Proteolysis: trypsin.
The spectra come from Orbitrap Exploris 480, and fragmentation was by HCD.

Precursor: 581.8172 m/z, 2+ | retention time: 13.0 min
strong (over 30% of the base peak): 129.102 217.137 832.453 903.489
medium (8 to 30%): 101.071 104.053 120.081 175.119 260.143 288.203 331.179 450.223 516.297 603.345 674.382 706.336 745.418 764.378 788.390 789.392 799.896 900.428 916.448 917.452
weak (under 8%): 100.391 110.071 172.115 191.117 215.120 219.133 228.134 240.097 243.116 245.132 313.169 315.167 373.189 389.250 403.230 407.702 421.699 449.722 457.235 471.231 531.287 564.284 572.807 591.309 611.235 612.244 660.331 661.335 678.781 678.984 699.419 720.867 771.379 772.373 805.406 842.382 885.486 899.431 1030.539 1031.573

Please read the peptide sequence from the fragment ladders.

The precursor at m/z 581.8172 with charge 2+ has a neutral mass of 1161.620 Da.

y-ion series, C-terminus onward, starting at 19.018 (water plus a proton):
y1 175.119: +156.101 = R
y ion 603.345: +428.226 = residues not identified by this step
y ion 674.382: +71.037 = A
y ion 745.418: +71.036 = A
y ion 832.453: +87.035 = S
y ion 903.489: +71.036 = A
y ion 1031.573: +128.084 = K
From the last y ion up to MH+: 131.05 = M

Stepping through the b ions from the N-terminus, beginning from a proton (1.007):
b2 260.143: +259.136 = maybe K + M; order not shown
b3 331.179: +71.036 = A

That gives MKASAA[428.226 Da]R; these steps do not settle the rest.

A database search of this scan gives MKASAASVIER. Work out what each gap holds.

Gap 428.226 -> SVIE (428.227)
Whole peptide: calculated 1161.618 Da, measured 1161.620.

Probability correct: 98%
Labelled peaks: 104.05 [M immonium]; 175.12 [y1]; 243.12 [b2-NH3]; 245.13 [b5++]; 260.14 [b2]; 313.17 [b3-H2O]; 331.18 [b3]; 516.30 [y10++]; 572.81 [precursor-H2O++]; 603.35 [y5]; 674.38 [y6]; 745.42 [y7]; 832.45 [y8]; 885.49 [y9-H2O]; 903.49 [y9]; 1031.57 [y10]
Further peaks fit a co-eluting peptide: MIQQEQDIR [z=2] - 288.20 [y2]; 373.19 [b3]; 403.23 [y3]; 531.29 [y4]; 660.33 [y5]; 788.39 [y6]; 916.45 [y7]